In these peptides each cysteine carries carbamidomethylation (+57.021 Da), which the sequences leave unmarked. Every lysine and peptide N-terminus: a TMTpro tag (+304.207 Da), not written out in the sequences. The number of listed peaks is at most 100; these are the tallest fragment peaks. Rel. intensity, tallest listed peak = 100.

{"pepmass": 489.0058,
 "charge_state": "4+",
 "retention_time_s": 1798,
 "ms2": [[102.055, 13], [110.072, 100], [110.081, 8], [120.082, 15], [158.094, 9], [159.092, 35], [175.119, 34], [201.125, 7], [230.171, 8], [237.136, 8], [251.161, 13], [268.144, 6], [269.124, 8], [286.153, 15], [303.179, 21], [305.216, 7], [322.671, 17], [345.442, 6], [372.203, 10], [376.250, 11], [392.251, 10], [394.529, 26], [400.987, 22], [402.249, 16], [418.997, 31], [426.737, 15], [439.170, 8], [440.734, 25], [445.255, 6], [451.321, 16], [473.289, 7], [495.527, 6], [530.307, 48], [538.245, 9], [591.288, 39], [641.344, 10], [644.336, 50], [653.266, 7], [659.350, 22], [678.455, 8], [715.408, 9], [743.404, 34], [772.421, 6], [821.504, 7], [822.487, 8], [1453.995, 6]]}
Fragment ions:
175.119	y1+
303.179	y2+
402.249	y3+
473.289	y4+
530.307	y5+
659.350	y6+
392.251	b1+
644.336	b3+
322.671	b3++
743.404	b4+
372.203	b4++
440.734	b5++
591.288	b7++
394.529	b7+++
158.094	y1-NH3+
286.153	y2-NH3+
641.344	y6-H2O+
715.408	a4+
237.136	internal VH
538.245	internal DVHW
102.055	Imm-E
110.072	Imm-H
159.092	Imm-W
305.216	whole tag
Peptide call: SHDVHWDIEGAVQR
Confidence: very strong
Not ruled out: nothing close
Mods: only the fixed ones
Molecular formula: C79[13C]7H130N24[15N]2O26
Calculated mass: 1951.9825 Da
Mass error: +5.9 ppm
Backbone bonds with an ion: 11 of 13
Source protein: GPI-anchor transamidase component PIGS (Pigs, Q6PD26)
Protein positions: 240-253
Taxon: Mus musculus
Neutral mass: 1951.994 Da

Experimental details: Sample from Mus musculus. The sample: material: medial prefrontal cortex. Peptides were generated by digestion with trypsin. MS instrument: Orbitrap Fusion Lumos.